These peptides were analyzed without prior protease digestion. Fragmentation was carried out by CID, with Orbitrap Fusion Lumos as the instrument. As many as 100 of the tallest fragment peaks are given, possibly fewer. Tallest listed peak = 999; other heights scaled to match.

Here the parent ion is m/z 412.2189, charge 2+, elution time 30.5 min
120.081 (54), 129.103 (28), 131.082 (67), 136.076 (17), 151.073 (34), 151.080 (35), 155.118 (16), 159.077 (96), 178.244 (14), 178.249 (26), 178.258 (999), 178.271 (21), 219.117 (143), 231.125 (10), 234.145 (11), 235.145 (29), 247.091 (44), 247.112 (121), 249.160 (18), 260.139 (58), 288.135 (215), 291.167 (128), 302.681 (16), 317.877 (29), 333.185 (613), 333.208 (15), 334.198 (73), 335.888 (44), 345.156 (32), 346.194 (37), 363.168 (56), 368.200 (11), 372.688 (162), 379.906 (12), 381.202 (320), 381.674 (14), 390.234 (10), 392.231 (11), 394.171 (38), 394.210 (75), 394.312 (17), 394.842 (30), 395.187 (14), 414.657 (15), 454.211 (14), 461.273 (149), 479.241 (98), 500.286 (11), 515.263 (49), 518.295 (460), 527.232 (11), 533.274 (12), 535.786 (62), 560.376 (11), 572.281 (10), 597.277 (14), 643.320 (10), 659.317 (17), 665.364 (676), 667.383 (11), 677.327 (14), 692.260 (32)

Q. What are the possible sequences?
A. GTFGGLGSK
Probability correct: 99%

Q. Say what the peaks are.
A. 665.364: y7, 333.185: y7++, 518.295: y6, 288.135: b3-H2O, 461.273: y5, 291.167: y3, 159.077: b2, 131.082: a2, 363.168: b4, 120.081: imm. F, 515.263: b6-H2O, 345.156: b4-H2O, 129.103: y1-H2O, 659.317: b8-H2O, 677.327: b8, 533.274: b6, 500.286: y6-H2O, 234.145: y2, 572.281: b7-H2O

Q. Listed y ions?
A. y2, y3, y5, y6 and y7.

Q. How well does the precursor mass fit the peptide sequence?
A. The calculated m/z equals 412.2191; accordingly, the error equals -0.4 ppm.